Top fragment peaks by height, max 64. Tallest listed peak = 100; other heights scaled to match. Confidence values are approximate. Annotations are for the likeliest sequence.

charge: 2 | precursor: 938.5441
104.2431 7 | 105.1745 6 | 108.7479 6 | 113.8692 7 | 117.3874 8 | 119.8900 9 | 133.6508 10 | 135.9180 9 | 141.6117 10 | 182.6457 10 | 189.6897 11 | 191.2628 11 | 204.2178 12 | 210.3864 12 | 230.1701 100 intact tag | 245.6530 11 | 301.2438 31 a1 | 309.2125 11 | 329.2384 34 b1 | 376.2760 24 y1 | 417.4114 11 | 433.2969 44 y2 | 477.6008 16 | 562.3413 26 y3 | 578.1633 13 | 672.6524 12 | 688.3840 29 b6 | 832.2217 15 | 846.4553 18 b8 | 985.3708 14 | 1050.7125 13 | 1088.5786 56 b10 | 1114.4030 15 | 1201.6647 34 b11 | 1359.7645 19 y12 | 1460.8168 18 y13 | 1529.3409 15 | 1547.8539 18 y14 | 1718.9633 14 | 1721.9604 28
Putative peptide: [+229.1629]-VSTGGGASLELLEGK[+229.1629]
Chance of being right: 99%
Molecular formula: C76[13C]8H144N18[15N]2O27 | Calculated monoisotopic mass: 1875.0719 Da | Share of listed intensity explained: 59% | Bonds covered: 10 of 14 | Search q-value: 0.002 | Precursor neutral mass: 1875.074 Da

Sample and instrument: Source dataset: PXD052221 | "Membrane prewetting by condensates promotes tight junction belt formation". Sampled organism(s): Canis lupus familiaris. Experimental condition: strain: MDCK-II. The enzyme used for digestion was trypsin. MS instrument: Orbitrap Fusion Lumos.